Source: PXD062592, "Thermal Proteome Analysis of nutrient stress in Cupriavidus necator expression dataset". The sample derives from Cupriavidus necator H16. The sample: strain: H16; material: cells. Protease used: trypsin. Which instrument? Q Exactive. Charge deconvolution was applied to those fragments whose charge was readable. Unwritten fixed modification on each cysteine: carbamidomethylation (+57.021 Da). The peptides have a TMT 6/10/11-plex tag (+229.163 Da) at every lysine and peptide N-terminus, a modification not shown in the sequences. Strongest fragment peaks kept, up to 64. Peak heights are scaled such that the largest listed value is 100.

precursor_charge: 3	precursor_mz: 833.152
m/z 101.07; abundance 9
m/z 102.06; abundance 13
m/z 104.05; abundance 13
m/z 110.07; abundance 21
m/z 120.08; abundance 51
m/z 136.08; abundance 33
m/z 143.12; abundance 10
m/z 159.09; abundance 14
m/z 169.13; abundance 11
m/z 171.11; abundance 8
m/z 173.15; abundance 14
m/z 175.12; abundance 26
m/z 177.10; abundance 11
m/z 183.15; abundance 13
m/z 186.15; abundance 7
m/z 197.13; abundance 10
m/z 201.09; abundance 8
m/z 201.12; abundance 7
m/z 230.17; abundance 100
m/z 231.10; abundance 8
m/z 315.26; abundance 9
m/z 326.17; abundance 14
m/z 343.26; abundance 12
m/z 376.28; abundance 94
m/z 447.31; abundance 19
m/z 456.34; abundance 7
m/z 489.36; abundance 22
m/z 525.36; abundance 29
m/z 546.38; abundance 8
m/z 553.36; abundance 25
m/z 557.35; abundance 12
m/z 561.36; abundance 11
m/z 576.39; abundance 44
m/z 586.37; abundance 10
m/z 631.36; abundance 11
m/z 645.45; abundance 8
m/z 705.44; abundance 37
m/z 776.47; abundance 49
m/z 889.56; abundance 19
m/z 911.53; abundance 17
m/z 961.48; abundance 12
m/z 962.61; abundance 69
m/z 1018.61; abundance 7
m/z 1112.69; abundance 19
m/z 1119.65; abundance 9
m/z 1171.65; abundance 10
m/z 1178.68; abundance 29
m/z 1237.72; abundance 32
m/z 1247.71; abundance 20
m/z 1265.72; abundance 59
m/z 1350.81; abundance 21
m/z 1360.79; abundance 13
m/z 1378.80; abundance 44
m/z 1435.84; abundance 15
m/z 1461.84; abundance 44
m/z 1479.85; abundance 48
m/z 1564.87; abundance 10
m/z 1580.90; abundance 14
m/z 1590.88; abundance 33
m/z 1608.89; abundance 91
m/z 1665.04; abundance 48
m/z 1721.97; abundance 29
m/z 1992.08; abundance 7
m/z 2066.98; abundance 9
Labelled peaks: {"376.28": "y1 +K", "489.36": "y2 +I", "576.39": "y3 +S", "705.44": "y4 +E", "776.47": "y5 +A", "889.56": "y6 +L", "1018.61": "y7 +E", "1119.65": "y8 +T", "343.26": "b1 +I", "962.61": "b4 +KFD", "1178.68": "b6 +ES", "1265.72": "b7 +S", "1378.80": "b8 +L", "1479.85": "b9 +T", "1608.89": "b10 +E", "1721.97": "b11 +L", "1247.71": "b7-H2O", "1360.79": "b8-H2O", "1461.84": "b9-H2O", "1590.88": "b10-H2O", "1992.08": "b14-NH3", "315.26": "a1", "1237.72": "a7", "1350.81": "a8", "1580.90": "a10", "201.09": "internal AE", "201.12": "internal SL", "231.10": "internal TE", "102.06": "imm. E", "120.08": "imm. F", "230.17": "cleaved tag"}
Putative IDs:
1. IKFDESSLTELAESIK - 0.99
Monoisotopic mass: 2496.4296 Da
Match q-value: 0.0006
From protein: ParB/RepB/Spo0J family partition protein (parB, Q7WWW7)
Residues: 75-90
Taxon: Cupriavidus necator
Order not shown by the fragments: K2-D4, E5-S6